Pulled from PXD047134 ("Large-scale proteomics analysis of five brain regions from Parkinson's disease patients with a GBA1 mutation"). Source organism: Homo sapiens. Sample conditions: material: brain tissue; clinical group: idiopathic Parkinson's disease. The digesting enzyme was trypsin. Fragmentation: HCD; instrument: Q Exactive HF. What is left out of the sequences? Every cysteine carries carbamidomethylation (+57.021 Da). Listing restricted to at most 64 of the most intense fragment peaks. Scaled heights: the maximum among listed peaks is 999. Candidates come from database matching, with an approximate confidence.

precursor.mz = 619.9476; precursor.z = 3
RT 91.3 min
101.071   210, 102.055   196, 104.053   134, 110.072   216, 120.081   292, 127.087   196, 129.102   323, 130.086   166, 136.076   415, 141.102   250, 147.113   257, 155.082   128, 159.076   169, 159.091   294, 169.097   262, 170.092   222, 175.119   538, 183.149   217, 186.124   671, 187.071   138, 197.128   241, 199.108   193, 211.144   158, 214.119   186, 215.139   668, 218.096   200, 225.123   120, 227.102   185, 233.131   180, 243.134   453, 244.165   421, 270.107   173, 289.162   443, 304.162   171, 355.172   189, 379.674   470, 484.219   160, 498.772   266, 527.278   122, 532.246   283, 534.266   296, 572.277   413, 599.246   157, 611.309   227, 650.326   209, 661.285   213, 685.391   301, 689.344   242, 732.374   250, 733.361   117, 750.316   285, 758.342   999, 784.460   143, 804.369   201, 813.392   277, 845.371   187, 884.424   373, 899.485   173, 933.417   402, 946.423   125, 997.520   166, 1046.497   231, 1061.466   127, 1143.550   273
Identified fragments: y1 +R (175.12); y2 +N (289.16); y4 +QD (532.25); y5 +E (661.29); y6 +P (758.34); y6++ (379.67); y7 +S (845.37); y8 +T (946.42); b2 +EL (243.13); b2-H2O (225.12); b6-H2O (650.33); a1 (102.06); a2 (215.14); internal PAWE (484.22); internal PAWED (599.25); immonium Q (101.07); immonium W (159.09)
Sequence: ELAPAWEDTSPEQDNR (prob. 99%)
Modifications: none
Elemental formula: C78H116N22O31
Error: +1.8 ppm
Protein: Microtubule-associated protein 1A (MAP1A, P78559)
Protein positions: 1666-1681
Taxon: Homo sapiens
Precursor neutral mass: 1856.821 Da